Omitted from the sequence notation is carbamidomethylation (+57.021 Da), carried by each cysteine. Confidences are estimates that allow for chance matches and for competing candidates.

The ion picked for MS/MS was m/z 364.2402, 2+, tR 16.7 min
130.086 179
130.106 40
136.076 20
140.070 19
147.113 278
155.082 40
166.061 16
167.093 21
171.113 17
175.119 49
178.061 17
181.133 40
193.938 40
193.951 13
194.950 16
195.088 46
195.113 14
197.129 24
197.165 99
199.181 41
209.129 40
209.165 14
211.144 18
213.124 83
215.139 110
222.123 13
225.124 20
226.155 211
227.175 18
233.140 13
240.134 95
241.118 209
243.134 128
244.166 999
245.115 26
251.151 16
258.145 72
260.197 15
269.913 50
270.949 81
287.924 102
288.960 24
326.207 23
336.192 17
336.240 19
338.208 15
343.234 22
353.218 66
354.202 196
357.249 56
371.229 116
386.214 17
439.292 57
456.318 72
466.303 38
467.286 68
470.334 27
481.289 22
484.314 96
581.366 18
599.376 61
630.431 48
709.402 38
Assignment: GLSLLPK [99%]
Mods: none; Error: +2.6 ppm; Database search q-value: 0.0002; Measured neutral mass: 726.466 Da
Peak labels: {"y2": 244.166, "y1": 147.113, "y2-H2O": 226.155, "y1-NH3": 130.086, "b4": 371.229, "b5": 484.314, "b3-H2O": 240.134, "a5": 456.318, "b3": 258.145, "b4-H2O": 353.218, "y3": 357.249, "int(LL-CO)": 199.181, "b5-H2O": 466.303, "y4": 470.334, "a4": 343.234, "int(LP)": 211.144, "int(LL)": 227.175, "b6": 581.366, "b2": 171.113}

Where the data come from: The analysed material came from Equus caballus. Experimental condition: material: synovial fluid; health: osteochondrosis; extract: ProteoMiner low-abundance protein enrichment, on-bead tryptic digest. Digestion was done with trypsin. These spectra were measured on Q Exactive.